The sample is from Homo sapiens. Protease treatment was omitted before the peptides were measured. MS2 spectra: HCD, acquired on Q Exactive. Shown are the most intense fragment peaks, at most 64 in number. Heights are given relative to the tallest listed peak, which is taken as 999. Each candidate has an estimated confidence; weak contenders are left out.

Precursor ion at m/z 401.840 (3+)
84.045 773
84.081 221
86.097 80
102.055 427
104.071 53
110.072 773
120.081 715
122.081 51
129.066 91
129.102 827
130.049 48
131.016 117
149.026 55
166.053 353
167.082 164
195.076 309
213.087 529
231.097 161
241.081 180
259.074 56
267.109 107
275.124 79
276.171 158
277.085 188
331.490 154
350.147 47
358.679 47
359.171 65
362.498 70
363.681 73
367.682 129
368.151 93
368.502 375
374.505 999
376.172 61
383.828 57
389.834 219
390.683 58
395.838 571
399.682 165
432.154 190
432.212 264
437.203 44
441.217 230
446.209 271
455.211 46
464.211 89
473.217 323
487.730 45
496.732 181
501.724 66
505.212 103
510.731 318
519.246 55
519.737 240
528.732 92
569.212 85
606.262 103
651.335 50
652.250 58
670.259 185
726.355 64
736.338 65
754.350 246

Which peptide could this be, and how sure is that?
{"EEFKTHHEM[Oxidation]": "99%"}

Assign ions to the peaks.
imm E-18 = 84.045; imm H = 110.072; imm F = 120.081; p-18^3+ = 395.838; a1 = 102.055; y1 = 166.053; y7^2+ = 473.217; b8-18^2+ = 510.731; b7-18^2+ = 446.209; b6-18 = 754.350; b8^2+ = 519.737; y7-64^2+ = 441.217; imm K-17 = 84.081; y3 = 432.154; y2-18 = 277.085; y5 = 670.259; b2-18 = 241.081; y6^2+ = 399.682; a2 = 231.097; int(FK) = 276.171; y6-64^2+ = 367.682; int(HE) = 267.109; y5-64 = 606.262; y4-64 = 505.212; y8-18^2+ = 528.732; y7-18^2+ = 464.211; y4 = 569.212; int(HH) = 275.124; int(THH) = 376.172; y5-18 = 652.250; b7^2+ = 455.211

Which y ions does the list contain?
y1, y3, y4, y5, y6 and y7.

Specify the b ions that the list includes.
b7 and b8.

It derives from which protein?
Bcl-2-associated transcription factor 1 (BCLAF1, Q9NYF8), residues 775 to 783.

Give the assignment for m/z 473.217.
m/z 473.217, ion y7^2+, the last 7 residues (FKTHHEM), charge 2+.